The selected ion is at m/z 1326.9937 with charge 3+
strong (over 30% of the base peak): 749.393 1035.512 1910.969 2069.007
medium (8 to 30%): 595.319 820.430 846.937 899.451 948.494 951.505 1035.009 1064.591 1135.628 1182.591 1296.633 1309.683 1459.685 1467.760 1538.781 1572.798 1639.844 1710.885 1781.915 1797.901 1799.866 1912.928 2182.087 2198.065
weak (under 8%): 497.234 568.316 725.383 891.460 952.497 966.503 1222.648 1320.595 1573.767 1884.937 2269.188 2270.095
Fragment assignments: 497.234 internal PSSPQ; 568.316 b10 2+; 595.319 y5; 725.383 b14-H2O 2+; 749.393 y7; 820.430 y8; 846.937 b17-H2O 2+; 891.460 y9; 899.451 y17 2+; 948.494 y10; 951.505 b8; 1035.009 y20 2+; 1035.512 y11; 1064.591 b9; 1135.628 b10; 1182.591 y12; 1222.648 b11; 1296.633 y13; 1309.683 b12; 1459.685 y14; 1467.760 b14; 1538.781 b15; 1572.798 y15; 1639.844 b16; 1710.885 b17; 1781.915 b18; 1797.901 y17; 1884.937 y18; 1910.969 b19; 1912.928 y38-NH3 2+; 2069.007 y20; 2182.087 b22; 2198.065 y21
First choice: HLPTQFNLLASSSAATAAEPSSPQLYNFSGAAPGPPPER
ID confidence: very strong, 99%
Elemental formula: C177H268N48O57; Calculated monoisotopic mass: 3977.9548 Da; Error: +1.1 ppm; Bond coverage: 23 of 38; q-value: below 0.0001; Source protein: Proline-rich protein 12 (Prr12, E9PYL2); Position in protein: 240-278; Species: Mus musculus; Measured neutral mass: 3977.959 Da; Order not shown by the fragments: H1-L8, S13-A14, P20-S21, P23-Q24, P33-G34, P35-R39

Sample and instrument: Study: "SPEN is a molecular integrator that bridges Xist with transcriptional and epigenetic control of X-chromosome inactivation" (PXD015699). Species: Mus musculus. The sample: material: nuclear extract; extract: GFP-trap immunoprecipitate. Peptides were produced with trypsin as the protease. Instrument and fragmentation method: Q Exactive HF-X, HCD.